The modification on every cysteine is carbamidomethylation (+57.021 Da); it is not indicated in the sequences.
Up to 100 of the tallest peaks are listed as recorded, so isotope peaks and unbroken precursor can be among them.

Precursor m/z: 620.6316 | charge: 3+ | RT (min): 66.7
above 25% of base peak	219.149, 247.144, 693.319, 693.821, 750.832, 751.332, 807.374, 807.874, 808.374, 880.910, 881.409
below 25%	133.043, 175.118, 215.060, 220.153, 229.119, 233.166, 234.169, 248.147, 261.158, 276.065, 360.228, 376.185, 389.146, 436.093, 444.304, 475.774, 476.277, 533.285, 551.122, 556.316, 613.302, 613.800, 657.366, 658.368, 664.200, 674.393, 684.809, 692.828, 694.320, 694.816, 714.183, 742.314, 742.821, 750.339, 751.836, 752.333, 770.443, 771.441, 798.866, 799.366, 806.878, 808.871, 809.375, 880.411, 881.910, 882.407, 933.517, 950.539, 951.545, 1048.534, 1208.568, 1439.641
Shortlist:
1. VFLDCCN[Deamidated]YITELRR - 99%
Chemical formula: C80H126N22O25S2; Calculated monoisotopic mass: 1858.8706 Da; Precursor mass error: +1.3 ppm; Matched intensity: 96%; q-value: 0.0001; Species: Homo sapiens; Order not shown by the fragments: Y8-I9, T10-E11, L12-R13
Matched peaks: 219.149: a2; 807.374: y12²⁺; 807.874: y12²⁺+i; 750.832: y11²⁺; 693.319: y10²⁺; 751.332: y11²⁺+i; 247.144: b2; 808.374: y12²⁺+2i; 693.821: y10²⁺+i; 880.910: y13²⁺; 881.409: y13²⁺+i; 475.774: y7²⁺; 751.836: y11²⁺+2i; 694.320: y10²⁺+2i; 175.118: y1; 881.910: y13²⁺+2i; 808.871: y12²⁺+3i; 233.166: FL-CO internal; 220.153: a2+i; 476.277: y7²⁺+i; 657.366: y5-NH3; 950.539: y7; 444.304: y3; 752.333: y11²⁺+3i; 613.302: y9²⁺; 248.147: b2+i; 951.545: y7+i; 882.407: y13²⁺+3i; 1048.534: y8-NH3; 694.816: y10²⁺+3i; 684.809: y10-NH3²⁺; 658.368: y5-NH3+i; 613.800: y9²⁺+i; 933.517: y7-NH3; 276.065: DC internal; 674.393: y5; 533.285: y8²⁺; 798.866: y12-NH3²⁺; 229.119: LD internal; 799.366: y12-NH3²⁺+i; 551.122: DCCN[Deamidated] internal; 436.093: DCC internal; 234.169: FL-CO internal+i; 742.821: y11-NH3²⁺+i; 556.316: y4-NH3; 389.146: LDC internal; 261.158: FL internal; 360.228: b3; 133.043: immonium C(cam); 742.314: y11-NH3²⁺; 1208.568: y9-NH3; 376.185: FLD internal

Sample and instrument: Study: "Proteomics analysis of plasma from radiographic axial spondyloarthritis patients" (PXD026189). organism=Homo sapiens. Experimental condition: material: depleted plasma; treatment: adalimumab; clinical group: axial spondyloarthritis, non-responder. The proteins were cleaved with trypsin. Source instrument: Q Exactive HF.